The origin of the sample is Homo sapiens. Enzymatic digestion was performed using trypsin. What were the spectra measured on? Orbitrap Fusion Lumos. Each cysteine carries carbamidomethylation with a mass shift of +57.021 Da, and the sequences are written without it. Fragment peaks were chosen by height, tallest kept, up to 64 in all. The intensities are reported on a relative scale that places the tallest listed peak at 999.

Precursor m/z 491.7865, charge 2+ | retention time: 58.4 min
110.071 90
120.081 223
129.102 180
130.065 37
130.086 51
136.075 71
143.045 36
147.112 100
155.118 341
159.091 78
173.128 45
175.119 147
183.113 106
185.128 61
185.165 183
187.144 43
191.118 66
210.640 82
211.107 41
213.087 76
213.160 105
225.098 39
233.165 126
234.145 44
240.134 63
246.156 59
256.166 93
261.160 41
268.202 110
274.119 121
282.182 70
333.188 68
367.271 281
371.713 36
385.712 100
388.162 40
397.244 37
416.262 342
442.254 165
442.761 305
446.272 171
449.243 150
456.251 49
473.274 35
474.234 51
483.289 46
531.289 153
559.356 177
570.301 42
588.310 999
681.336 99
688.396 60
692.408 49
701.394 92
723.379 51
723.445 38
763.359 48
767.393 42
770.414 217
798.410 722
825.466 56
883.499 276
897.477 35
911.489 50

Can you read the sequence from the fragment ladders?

At charge 2+, a precursor m/z of 491.7865 gives a neutral mass of 981.558 Da.

Series: y; read from: C-terminus; start: water plus a proton (19.018):
y1 175.119: +156.101 = R
y2 246.156: +71.037 = A
y4 416.262: +170.106 = maybe A + V, or G + L/I; order not shown
y5 531.289: +115.027 = D
y6 588.310: +57.021 = G
y7 701.394: +113.084 = L/I
y8 770.414: +69.020 = S(-18.01)
y9 883.499: +113.085 = L/I
Remainder from the last y ion to MH+: 99.07 = V

From a start of one proton (1.007), the b ions read from the N-terminal end:
b2 213.160: +212.153 = maybe L/I + V; order not shown
b3 282.182: +69.022 = S(-18.01)

What the steps support is VLS[Dehydrated]LGD{170.106}AR; they leave the rest open. Leu and Ile weigh the same, so both are written L.

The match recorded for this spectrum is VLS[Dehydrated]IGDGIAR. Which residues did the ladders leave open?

170.106: GI, 170.106 by calculation
Calculated mass 981.561 Da; observed 981.558 Da.

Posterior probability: 0.90
Ions assigned: 175.12 is y1; 185.17 is a2; 213.16 is b2; 240.13 is internal-S[Dehydrated]IG; 246.16 is y2; 282.18 is b3; 385.71 is y8^2; 416.26 is y4; 442.25 is y9^2; 531.29 is y5; 570.30 is y6-H2O; 588.31 is y6; 701.39 is y7; 770.41 is y8; 883.50 is y9